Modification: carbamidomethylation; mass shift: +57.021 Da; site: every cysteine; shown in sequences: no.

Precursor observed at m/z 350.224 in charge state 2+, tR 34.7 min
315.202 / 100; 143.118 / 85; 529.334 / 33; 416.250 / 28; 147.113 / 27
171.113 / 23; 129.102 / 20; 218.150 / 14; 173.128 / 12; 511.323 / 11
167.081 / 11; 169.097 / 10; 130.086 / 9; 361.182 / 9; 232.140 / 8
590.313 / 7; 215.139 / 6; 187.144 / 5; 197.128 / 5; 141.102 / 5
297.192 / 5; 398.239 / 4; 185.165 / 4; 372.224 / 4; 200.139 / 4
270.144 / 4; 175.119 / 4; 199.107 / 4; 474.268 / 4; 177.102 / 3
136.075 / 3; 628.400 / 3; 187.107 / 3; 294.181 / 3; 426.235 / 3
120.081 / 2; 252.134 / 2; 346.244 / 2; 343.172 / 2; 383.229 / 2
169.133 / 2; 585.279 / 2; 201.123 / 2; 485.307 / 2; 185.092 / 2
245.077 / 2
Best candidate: AVITPAK
Posterior probability: 99%
PTMs: none
Elemental formula: C32H58N8O9
Share of listed intensity explained: 82%
Bonds covered: 6 of 6
From protein: Large ribosomal subunit protein uL5 (rplE, B9L6M1)
Peaks accounted for: 147.11 (y1); 218.15 (y2); 315.20 (y3); 416.25 (y4); 529.33 (y5); 628.40 (y6); 171.11 (b2); 129.10 (y1-H2O); 130.09 (y1-NH3); 200.14 (y2-H2O); 201.12 (y2-NH3); 297.19 (y3-H2O); 398.24 (y4-H2O); 511.32 (y5-H2O); 143.12 (a2); 141.10 (internal-PA-CO); 169.10 (internal-PA); 187.14 (internal-IT-CO); 197.13 (internal-IT-H2O); 199.11 (internal-TP); 215.14 (internal-IT); 252.13 (internal-TPA-H2O); 270.14 (internal-TPA); 383.23 (internal-ITPA)

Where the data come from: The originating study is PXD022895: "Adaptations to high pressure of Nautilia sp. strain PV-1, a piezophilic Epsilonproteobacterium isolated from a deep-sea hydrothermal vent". This sample is of Nautilia sp. PV-1 origin. The study examines how hydrostatic pressure affects protein expression in a piezophilic, thermophilic, chemolithoautotrophic deep-sea vent bacterium. Cells were grown in a high-pressure continuous culture at high pressure (20 MPa) and low pressure, and in low-pressure batch culture, and compared by label-free spectral-counting proteomics with two biological and two technical replicates. The sample: strain: PV-1; material: cells; genome: NZ_CP026530. Digestion enzyme: trypsin. Data were collected on Q Exactive HF.